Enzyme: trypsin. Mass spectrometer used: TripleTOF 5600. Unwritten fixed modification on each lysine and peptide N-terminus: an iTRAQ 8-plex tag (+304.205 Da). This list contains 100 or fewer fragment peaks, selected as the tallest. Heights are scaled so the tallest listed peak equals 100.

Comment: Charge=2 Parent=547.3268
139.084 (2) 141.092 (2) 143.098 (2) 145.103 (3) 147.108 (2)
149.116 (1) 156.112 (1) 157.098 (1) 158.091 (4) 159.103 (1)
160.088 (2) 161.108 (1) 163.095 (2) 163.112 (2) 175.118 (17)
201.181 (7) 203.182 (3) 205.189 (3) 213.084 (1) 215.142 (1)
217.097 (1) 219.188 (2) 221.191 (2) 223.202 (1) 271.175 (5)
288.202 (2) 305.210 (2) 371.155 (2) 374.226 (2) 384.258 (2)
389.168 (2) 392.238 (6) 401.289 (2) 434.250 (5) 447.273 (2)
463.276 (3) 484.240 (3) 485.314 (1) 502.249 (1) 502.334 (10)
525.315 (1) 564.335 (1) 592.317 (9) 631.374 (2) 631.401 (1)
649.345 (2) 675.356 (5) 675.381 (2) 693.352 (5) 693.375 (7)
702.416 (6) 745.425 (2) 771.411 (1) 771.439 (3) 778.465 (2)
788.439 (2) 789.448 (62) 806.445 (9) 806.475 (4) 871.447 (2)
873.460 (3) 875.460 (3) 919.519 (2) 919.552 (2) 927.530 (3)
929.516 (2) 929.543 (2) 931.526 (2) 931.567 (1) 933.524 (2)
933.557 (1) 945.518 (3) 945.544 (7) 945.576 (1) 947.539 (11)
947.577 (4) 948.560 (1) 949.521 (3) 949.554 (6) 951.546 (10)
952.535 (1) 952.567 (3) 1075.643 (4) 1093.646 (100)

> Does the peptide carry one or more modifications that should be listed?
The answer is no.

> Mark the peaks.
parent 1093.646, y1 175.118, y4 502.334, b3 592.317, b5 806.445, b4 693.375, y6 702.416, b1 392.238, y2-NH3 271.175, b4-H2O 675.356, y1-NH3 158.091, b2 463.276, y5 631.374, b6 919.552, y2 288.202, b5-H2O 788.439, y3 401.289, intact tag 305.210, y3-NH3 384.258, y4-NH3 485.314, a3 564.335

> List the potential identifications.
SAETLLR - 99%

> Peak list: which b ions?
b1, b2, b3, b4, b5 and b6.